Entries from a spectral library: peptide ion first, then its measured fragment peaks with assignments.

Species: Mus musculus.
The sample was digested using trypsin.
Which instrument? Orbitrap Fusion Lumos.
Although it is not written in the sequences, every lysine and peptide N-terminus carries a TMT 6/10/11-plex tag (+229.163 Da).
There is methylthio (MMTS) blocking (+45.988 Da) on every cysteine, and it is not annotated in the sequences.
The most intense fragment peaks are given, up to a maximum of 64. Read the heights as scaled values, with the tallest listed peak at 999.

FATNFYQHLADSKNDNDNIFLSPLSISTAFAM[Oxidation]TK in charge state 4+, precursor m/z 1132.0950
110.071 ... 269 "immonium H"
120.081 ... 198 "immonium F"
136.076 ... 116 "immonium Y"
178.322 ... 465
183.149 ... 152 "internal-PL-28"
211.144 ... 113 "internal-PL"
230.170 ... 438 "intact tag"
280.165 ... 299 "internal-LSP-18"
298.176 ... 230 "internal-LSP"
367.197 ... 105
376.276 ... 535 "y1"
377.239 ... 106 "b1"
393.250 ... 98
477.323 ... 464 "y2"
549.323 ... 97 "b3"
560.360 ... 398 "y3-64"
605.814 ... 124
619.811 ... 427 "b8^2"
624.359 ... 338 "y3"
631.397 ... 542 "y4-64"
663.366 ... 279 "b4"
676.353 ... 206 "b9^2"
695.396 ... 386 "y4"
711.872 ... 175 "b10^2"
737.713 ... 100 "b15^3"
769.386 ... 219 "b11^2"
778.466 ... 553 "y5-64"
782.440 ... 113 "a5"
810.434 ... 471 "b5"
814.069 ... 238 "b17^3"
842.464 ... 442 "y5"
843.086 ... 132
846.411 ... 144
849.503 ... 356 "y6-64"
852.083 ... 709 "b18^3"
880.446 ... 183
880.780 ... 405
884.106 ... 110
889.777 ... 473 "b19^3"
890.112 ... 999 "b19^3 isotope"
913.500 ... 262 "y6"
929.467 ... 97
938.800 ... 304 "b20^3"
950.550 ... 238 "y7-64"
973.498 ... 345 "b6"
976.496 ... 101 "b21^3"
992.032 ... 95
999.501 ... 176
1005.505 ... 124 "b22^3"
1014.548 ... 211 "y7"
1037.581 ... 498 "y8-64"
1101.564 ... 718 "b7"
1106.064 ... 203 "b15^2"
1150.664 ... 100 "y9-64"
1220.598 ... 144 "b17^2"
1237.698 ... 97 "y10-64"
1277.621 ... 180 "b18^2"
1334.161 ... 112 "b19^2"
1334.663 ... 203 "b9-17"
1407.694 ... 131 "b20^2"
1447.833 ... 111 "y12-64"
1499.251 ... 102 "b22-17^2"
1508.254 ... 92
1511.829 ... 91 "y12"
Probability: 99%

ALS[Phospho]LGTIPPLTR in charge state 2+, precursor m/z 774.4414
102.055 ... 23
120.081 ... 98
136.075 ... 30
175.119 ... 56 "y1"
176.159 ... 16
178.326 ... 31
185.092 ... 16
201.102 ... 19
230.170 ... 210 "intact tag"
241.082 ... 16
273.212 ... 47 "a1"
284.160 ... 17
301.207 ... 107 "b1"
308.197 ... 17 "internal-IPP"
376.276 ... 145
386.297 ... 24 "a2"
414.292 ... 60 "b2"
429.266 ... 21
473.329 ... 40
483.313 ... 91 "b3-98"
489.360 ... 24
501.324 ... 19
505.318 ... 20
523.323 ... 21
523.345 ... 37
558.309 ... 32
566.330 ... 75 "y5-17"
583.357 ... 136 "y5"
596.398 ... 31 "b4-98"
597.356 ... 40
615.331 ... 57 "y11-18^2"
630.367 ... 16
652.388 ... 20
658.363 ... 17
661.353 ... 34
682.445 ... 16
696.442 ... 22 "y6"
703.395 ... 42
703.441 ... 22
710.441 ... 24
716.404 ... 17
716.449 ... 93
725.454 ... 999 "parent-98^2"
734.415 ... 18
734.459 ... 390
736.457 ... 26
754.467 ... 61 "b6-98"
765.436 ... 20 "parent-18^2"
780.446 ... 16
834.431 ... 23 "b6-18"
839.556 ... 30
849.541 ... 25
854.511 ... 45 "y8"
867.551 ... 85 "b7-98"
885.560 ... 18
947.517 ... 24 "b7-18"
967.595 ... 62 "y9"
1036.617 ... 71 "y10-98"
1149.700 ... 53 "y11-98"
1220.738 ... 18
1291.776 ... 47
1292.775 ... 50
1294.784 ... 29
1295.782 ... 32
Probability: 99%